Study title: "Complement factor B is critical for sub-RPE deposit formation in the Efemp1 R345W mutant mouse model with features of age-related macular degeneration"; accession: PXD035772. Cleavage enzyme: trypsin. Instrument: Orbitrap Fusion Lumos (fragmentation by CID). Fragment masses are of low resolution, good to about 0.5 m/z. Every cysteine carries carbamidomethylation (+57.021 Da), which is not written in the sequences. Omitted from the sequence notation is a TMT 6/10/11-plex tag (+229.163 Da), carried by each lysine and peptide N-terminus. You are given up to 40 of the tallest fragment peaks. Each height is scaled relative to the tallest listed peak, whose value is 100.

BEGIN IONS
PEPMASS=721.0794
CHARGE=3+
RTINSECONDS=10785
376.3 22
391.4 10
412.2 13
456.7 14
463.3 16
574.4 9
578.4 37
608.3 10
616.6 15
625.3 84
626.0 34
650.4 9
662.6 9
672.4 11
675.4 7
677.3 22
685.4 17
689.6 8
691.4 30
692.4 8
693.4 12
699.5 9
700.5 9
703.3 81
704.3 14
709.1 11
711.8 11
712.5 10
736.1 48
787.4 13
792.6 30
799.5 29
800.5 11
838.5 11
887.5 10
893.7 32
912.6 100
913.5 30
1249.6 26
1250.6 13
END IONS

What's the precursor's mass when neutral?
Neutral mass = 3 × (m/z − 1.00728) = 2160.216 Da.

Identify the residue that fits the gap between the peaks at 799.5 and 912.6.
The match is leucine or isoleucine (L/I): gap 113.1, residue mass 113.1.

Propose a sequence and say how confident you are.
#1 ILNASAIPEGQFIDSK: 0.99

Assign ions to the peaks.
376.3 [y1], 463.3 [y2], 578.4 [y3], 625.3 [y9²⁺], 662.6 [b11²⁺], 691.4 [y4], 692.4 [y4+i], 700.5 [a5], 736.1 [b12²⁺], 792.6 [b13²⁺], 799.5 [b6], 800.5 [b6+i], 838.5 [y5], 893.7 [b15²⁺], 912.6 [b7], 913.5 [b7+i], 1249.6 [y9], 1250.6 [y9+i]